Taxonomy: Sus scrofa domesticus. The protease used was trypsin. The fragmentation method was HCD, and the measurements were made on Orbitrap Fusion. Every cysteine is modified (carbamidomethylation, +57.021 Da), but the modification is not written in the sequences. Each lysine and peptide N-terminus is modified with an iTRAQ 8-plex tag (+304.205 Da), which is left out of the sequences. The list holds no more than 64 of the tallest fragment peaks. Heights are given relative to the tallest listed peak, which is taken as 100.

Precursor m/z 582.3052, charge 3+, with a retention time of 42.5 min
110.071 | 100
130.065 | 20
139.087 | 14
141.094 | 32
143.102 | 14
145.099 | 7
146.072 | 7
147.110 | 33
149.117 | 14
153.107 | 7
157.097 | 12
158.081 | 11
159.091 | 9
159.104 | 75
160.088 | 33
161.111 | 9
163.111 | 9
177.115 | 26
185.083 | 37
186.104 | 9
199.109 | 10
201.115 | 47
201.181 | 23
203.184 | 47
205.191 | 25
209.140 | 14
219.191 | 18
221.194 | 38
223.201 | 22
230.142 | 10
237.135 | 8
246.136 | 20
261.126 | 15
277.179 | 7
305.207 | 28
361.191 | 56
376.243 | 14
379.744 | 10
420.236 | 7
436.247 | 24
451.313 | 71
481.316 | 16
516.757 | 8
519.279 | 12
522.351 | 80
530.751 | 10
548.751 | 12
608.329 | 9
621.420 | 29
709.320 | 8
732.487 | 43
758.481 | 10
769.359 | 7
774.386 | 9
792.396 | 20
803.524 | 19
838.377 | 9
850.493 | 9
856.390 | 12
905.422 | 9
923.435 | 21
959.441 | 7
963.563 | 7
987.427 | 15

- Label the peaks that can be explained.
  451.31 [y1], 522.35 [y2], 621.42 [y3], 758.48 [y4], 379.74 [y4(2+)], 436.25 [b1], 769.36 [b3], 856.39 [b4], 987.43 [b5], 792.40 [b4-CH4SO], 838.38 [b4-H2O], 923.44 [b5-CH4SO], 110.07 [imm H], 159.09 [imm W], 305.21 [cleaved tag]

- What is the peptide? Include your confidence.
  1) MM[+15.9949]WSMHVAK 0.95

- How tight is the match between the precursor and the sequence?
  Theory gives m/z 582.3101; the error is then -8.4 ppm.

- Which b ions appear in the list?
  b1, b3, b4 and b5.

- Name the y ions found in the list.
  y1, y2, y3 and y4.

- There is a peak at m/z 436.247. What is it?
  Ion b1 is the peak at m/z 436.247: the first residue (M), charge 1+.